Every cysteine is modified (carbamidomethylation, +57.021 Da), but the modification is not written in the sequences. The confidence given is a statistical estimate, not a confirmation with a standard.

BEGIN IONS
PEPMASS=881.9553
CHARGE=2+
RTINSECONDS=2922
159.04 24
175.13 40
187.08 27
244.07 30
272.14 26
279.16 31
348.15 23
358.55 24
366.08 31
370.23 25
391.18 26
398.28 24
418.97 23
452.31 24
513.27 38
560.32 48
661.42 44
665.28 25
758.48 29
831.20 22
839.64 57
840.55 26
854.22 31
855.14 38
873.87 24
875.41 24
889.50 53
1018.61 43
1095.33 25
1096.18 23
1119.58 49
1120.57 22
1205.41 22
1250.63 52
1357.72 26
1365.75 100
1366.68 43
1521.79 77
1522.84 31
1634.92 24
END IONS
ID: KLGVDMTELDTAAAATR, 0.99
Formula: C73H127N21O27S; Error: +1.7 ppm; Intensity explained: 56%; Bond coverage: 10 of 16; Protein match: Uncharacterized protein (Tb11.47.0024, Q387C7); Position in protein: 567-583; Observed mass: 1761.896 Da
Annotation: 175.13 -> y1 | 560.32 -> y6 | 661.42 -> y7 | 889.50 -> y9 | 1018.61 -> y10 | 1119.58 -> y11 | 1250.63 -> y12 | 1365.75 -> y13 | 1521.79 -> y15 | 1634.92 -> y16 | 398.28 -> b4 | 513.27 -> b5 | 758.48 -> y8-H2O | 370.23 -> a4 | 873.87 -> prec-NH3++ | 1120.57 -> y11 isotope | 1366.68 -> y13 isotope | 1522.84 -> y15 isotope

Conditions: Species sampled: Trypanosoma brucei. Sample conditions: strain: procyclic form 29-13; material: mitochondrial extract; extract: streptavidin pulldown of biotinylated proteins; genotype: RESC6-TurboID, RESC14 RNAi. Enzyme used for proteolysis: trypsin. Recorded with HCD fragmentation (instrument: Orbitrap Fusion Lumos). Fragment masses are of low resolution, good to about 0.5 m/z.